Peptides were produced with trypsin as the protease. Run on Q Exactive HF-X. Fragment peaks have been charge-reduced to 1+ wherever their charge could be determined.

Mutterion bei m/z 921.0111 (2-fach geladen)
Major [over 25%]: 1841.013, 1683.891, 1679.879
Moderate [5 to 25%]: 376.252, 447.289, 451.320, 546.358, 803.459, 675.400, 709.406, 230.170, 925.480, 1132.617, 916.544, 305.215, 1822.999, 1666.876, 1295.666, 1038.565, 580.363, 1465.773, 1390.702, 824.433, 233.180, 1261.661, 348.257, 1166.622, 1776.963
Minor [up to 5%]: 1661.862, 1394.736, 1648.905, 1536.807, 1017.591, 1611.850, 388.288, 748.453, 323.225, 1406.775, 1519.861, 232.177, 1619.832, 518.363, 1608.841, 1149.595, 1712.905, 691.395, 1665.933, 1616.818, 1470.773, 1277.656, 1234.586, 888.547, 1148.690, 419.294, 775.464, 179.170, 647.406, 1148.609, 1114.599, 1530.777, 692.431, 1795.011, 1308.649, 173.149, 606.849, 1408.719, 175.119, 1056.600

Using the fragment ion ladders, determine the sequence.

For the precursor at m/z 921.0111 in charge state 2+, the neutral mass is 1840.008 Da.

y ladder from the C-terminus, baseline water + proton = 19.018:
y1 451.320: +432.302 = K(+304.21)
y2 580.363: +129.043 = a mass that would fit E
y3 709.406: +129.043 = E
y4 824.433: +115.027 = D
y5 925.480: +101.047 = T
y6 1038.565: +113.085 = L/I
y7 1166.622: +128.057 = Q
y8 1295.666: +129.044 = E
y9 1394.736: +99.070 = V
y10 1465.773: +71.037 = A
MH+ minus the last y ion: 375.24 = A with the terminal +304.21

Stepping through the b ions from the N-terminus, beginning from a proton (1.007):
b1 376.252: +375.245 = A with the terminal +304.21
b2 447.289: +71.037 = A
b3 546.358: +99.069 = V
b4 675.400: +129.042 = E
b5 803.459: +128.059 = Q
b6 916.544: +113.085 = L/I
b7 1017.591: +101.047 = T
b8 1132.617: +115.026 = D
b9 1261.661: +129.044 = E
b10 1390.702: +129.041 = a mass that would fit E
What is left from the last b ion to MH+ less water: 432.30 = K(+304.21)

Reading, N- to C-terminus: [+304.2071]-AAVEQLTDE(129.041 Da)K[+304.2071] (unresolved stretches are given as masses). Mass does not tell L from I, so L stands for either.

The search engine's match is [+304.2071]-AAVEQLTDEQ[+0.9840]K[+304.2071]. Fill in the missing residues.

129.041 = Q[+0.9840] (calculated 129.043)
The peptide's calculated mass is 1840.008 Da.

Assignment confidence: very high
Annotated peaks: {"305.22": "cleaved tag", "348.26": "a1+", "376.25": "b1+", "419.29": "a2+", "447.29": "b2+", "451.32": "y1+", "518.36": "a3+", "546.36": "b3+", "580.36": "y2+", "647.41": "a4+", "675.40": "b4+", "691.40": "y3-H2O+", "709.41": "y3+", "775.46": "a5+", "803.46": "b5+", "824.43": "y4+", "888.55": "a6+", "916.54": "b6+", "925.48": "y5+", "1017.59": "b7+", "1038.57": "y6+", "1114.60": "b8-H2O+", "1132.62": "b8+", "1148.61": "y7-H2O+", "1149.60": "y7-NH3+", "1166.62": "y7+", "1261.66": "b9+", "1277.66": "y8-H2O+", "1295.67": "y8+", "1390.70": "b10+", "1394.74": "y9+", "1465.77": "y10+", "1841.01": "p+"}